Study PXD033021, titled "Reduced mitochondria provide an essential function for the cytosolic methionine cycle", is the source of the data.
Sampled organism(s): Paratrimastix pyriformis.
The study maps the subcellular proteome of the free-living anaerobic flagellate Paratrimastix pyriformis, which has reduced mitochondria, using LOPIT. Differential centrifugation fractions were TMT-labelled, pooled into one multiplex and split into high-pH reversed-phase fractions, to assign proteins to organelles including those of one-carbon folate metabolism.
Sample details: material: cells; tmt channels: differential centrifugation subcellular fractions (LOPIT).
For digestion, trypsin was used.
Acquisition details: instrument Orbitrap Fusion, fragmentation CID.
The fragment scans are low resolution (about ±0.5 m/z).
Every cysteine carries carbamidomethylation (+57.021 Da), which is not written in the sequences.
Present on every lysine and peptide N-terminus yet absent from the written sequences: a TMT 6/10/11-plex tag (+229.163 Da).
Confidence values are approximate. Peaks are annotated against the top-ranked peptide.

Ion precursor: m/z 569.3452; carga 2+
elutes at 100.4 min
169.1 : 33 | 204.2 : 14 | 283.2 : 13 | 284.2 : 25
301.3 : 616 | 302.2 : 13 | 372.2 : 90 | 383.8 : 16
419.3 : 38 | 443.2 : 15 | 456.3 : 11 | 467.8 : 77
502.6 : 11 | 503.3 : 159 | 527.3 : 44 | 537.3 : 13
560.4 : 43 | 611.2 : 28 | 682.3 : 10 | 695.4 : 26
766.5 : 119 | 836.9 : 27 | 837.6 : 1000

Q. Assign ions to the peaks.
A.
y3 +PAN	301.3
y4 +A	372.2
y7 +PAA	611.2
b2 +IL	456.3
b3 +A	527.3
b5 +PA	695.4
b6 +A	766.5
b7 +A	837.6
y3-NH3	284.2
p-H2O^2+	560.4

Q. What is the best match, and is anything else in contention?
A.
1) ILAPAAAPAN - 0.99

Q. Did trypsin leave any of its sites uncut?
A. Missed sites: 0.

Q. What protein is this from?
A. Phosphoenolpyruvate synthase (PAPYR_4885, A0ABQ8UKY7), residues 1849 to 1858.

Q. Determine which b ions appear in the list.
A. b2, b3, b5, b6 and b7.